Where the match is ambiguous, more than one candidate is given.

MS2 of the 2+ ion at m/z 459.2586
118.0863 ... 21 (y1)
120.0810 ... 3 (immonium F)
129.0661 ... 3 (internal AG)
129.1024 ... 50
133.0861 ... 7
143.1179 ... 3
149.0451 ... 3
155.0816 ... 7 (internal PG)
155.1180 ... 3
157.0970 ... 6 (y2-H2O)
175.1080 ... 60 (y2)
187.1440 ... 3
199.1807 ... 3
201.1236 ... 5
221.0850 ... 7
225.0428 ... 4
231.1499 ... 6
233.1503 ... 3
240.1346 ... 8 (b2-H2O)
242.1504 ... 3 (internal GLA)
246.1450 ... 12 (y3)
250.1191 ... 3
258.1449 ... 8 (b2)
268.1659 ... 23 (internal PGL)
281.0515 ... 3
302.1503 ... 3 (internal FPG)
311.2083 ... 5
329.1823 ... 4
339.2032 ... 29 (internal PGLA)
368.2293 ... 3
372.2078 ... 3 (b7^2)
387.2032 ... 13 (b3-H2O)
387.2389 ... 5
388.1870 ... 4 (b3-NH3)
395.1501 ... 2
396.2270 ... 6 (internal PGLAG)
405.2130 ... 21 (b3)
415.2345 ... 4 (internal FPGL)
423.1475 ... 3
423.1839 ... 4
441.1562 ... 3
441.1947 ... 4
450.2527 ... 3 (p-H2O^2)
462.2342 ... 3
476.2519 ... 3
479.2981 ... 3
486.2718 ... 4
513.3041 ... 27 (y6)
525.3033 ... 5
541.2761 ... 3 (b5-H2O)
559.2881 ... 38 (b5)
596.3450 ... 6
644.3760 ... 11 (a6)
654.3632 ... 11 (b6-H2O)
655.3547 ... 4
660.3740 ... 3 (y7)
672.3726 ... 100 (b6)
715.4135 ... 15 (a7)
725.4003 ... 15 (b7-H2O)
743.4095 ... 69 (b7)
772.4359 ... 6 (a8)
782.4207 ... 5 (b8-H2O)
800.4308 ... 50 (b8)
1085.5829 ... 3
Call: KEFPGLAGV (prob. 0.99)
Elemental formula: C43H68N10O12
Theoretical neutral mass: 916.5018 Da
Precursor mass error: +0.9 ppm
Backbone bonds with an ion: 6 of 8
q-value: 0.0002
Taxon: Homo sapiens
Observed mass: 916.503 Da

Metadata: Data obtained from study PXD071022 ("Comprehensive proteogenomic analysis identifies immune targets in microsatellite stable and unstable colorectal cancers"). The sample was sourced from Homo sapiens. Measurement was carried out with no protease digestion. Measurements were performed with Orbitrap Ascend as the instrument.